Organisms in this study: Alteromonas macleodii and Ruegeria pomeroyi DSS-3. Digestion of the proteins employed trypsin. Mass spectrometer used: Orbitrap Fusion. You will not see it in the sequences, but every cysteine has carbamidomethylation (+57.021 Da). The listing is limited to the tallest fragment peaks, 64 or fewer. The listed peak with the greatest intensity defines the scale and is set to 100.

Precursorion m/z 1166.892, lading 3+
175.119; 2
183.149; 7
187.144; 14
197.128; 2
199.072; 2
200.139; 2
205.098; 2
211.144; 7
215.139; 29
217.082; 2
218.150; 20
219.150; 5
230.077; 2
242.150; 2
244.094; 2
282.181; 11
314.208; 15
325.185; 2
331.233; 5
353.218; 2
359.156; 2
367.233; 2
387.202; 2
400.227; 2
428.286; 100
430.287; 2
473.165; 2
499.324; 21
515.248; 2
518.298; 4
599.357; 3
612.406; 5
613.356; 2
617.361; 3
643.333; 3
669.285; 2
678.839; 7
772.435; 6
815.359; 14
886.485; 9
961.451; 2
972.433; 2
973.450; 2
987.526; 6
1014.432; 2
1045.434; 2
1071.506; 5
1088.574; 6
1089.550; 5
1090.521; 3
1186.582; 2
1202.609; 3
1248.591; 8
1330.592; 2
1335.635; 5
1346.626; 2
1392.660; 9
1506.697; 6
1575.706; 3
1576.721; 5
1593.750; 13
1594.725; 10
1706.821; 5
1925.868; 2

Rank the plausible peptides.
1. TIVFGVNDDQLTAADTMISNGSCTTNCLAPLAK	99%

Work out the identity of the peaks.
183.15 int(PL-CO), 187.14 a2, 197.13 b2-H2O, 199.07 int(DT-H2O), 200.14 y2-H2O, 205.10 int(FG), 211.14 int(PL), 215.14 b2, 217.08 int(DT), 218.15 y2, 230.08 int(ND), 242.15 int(QL), 244.09 int(DQ), 282.18 int(LAP), 314.21 b3, 331.23 y3, 353.22 int(APLA), 359.16 int(TAAD), 428.29 y4, 473.17 int(NDDQ), 499.32 y5, 518.30 b5, 599.36 b6-H2O, 612.41 y6, 617.36 b6, 772.44 y7, 886.49 y8, 961.45 b9, 987.53 y9, 1071.51 b10-H2O, 1088.57 y10, 1202.61 b11, 1248.59 y11, 1335.64 y12, 1392.66 y13, 1506.70 y14, 1575.71 y15-H2O, 1576.72 y15-NH3, 1593.75 y15, 1706.82 y16

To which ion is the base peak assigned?
The peak at m/z 428.286 belongs to y4, i.e. the last 4 residues (PLAK), charge 1+.